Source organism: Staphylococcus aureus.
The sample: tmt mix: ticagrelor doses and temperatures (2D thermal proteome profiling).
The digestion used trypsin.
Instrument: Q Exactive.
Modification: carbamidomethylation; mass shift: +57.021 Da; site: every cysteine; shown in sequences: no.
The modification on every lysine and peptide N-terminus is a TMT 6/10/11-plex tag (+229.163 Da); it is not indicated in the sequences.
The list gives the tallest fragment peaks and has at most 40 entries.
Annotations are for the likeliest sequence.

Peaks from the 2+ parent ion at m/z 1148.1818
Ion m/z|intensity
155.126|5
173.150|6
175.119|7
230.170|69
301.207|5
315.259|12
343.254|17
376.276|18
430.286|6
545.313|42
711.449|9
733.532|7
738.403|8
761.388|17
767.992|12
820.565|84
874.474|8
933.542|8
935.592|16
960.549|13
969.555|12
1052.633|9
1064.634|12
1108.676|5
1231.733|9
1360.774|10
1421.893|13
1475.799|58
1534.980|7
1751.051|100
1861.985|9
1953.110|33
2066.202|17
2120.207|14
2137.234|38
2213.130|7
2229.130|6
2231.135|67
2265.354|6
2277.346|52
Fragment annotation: 376.28 y1 +K, 733.53 y2 +K, 820.57 y3 +S, 935.59 y4 +D, 1064.63 y5 +E, 1421.89 y6 +K, 711.45 y6++, 1534.98 y7 +I, 767.99 y7++, 1751.05 y9 +SE, 933.54 y10++ +D, 1953.11 y11 +S, 343.25 b1 +I, 430.29 b2 +S, 545.31 b3 +D, 761.39 b5 +SE, 874.47 b6 +I, 1231.73 b7 +K, 1360.77 b8 +E, 1475.80 b9 +D, 738.40 b9++, 960.55 b11++ +SK, 315.26 a1, 230.17 cleaved tag
Proposed sequence: ISDSEIKEDSKK
ID confidence: very strong
Chemical formula: C89[13C]16H179N19[15N]4O32
Mass error: -0.6 ppm
Intensity explained: 69%
Bonds covered: 10 of 11
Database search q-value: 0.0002
From protein: Foldase protein PrsA (prsA, P60747)
Position in protein: 132-143
Taxon: Staphylococcus aureus